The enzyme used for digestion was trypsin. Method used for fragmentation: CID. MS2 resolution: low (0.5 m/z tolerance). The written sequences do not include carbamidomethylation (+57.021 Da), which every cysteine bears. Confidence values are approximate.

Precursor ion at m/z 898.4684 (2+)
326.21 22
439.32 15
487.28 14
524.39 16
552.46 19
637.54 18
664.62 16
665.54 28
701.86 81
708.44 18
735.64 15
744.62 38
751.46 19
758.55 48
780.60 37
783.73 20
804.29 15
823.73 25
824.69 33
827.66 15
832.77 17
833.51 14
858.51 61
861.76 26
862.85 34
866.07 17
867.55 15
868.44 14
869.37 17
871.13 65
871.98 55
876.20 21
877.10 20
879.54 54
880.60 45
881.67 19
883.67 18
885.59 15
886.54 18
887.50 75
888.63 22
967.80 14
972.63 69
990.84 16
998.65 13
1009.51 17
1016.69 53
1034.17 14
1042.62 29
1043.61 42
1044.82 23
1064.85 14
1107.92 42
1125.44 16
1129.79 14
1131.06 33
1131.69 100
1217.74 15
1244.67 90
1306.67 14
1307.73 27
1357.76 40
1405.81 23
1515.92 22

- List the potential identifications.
  PDILLLDEPTNAIDEK
Certainty: almost certain

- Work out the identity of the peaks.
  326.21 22 b3
439.32 15 b4
487.28 14 y4-NH3
524.39 16 a5
552.46 19 b5
637.54 18 a6
664.62 16 ?
665.54 28 b6
701.86 81 ?
708.44 18 ?
735.64 15 ?
744.62 38 ?
751.46 19 ?
758.55 48 ?
780.60 37 b7
783.73 20 ?
804.29 15 ?
823.73 25 ?
824.69 33 ?
827.66 15 ?
832.77 17 ?
833.51 14 ?
858.51 61 ?
861.76 26 ?
862.85 34 ?
866.07 17 ?
867.55 15 ?
868.44 14 ?
869.37 17 ?
871.13 65 ?
871.98 55 ?
876.20 21 ?
877.10 20 ?
879.54 54 ?
880.60 45 ?
881.67 19 ?
883.67 18 ?
885.59 15 ?
886.54 18 ?
887.50 75 y8
888.63 22 y8 iso1
967.80 14 ?
972.63 69 ?
990.84 16 ?
998.65 13 y9-H2O
1009.51 17 ?
1016.69 53 y9
1034.17 14 ?
1042.62 29 ?
1043.61 42 ?
1044.82 23 ?
1064.85 14 ?
1107.92 42 b10
1125.44 16 ?
1129.79 14 ?
1131.06 33 ?
1131.69 100 y10
1217.74 15 ?
1244.67 90 y11
1306.67 14 ?
1307.73 27 ?
1357.76 40 y12
1405.81 23 b13
1515.92 22 ?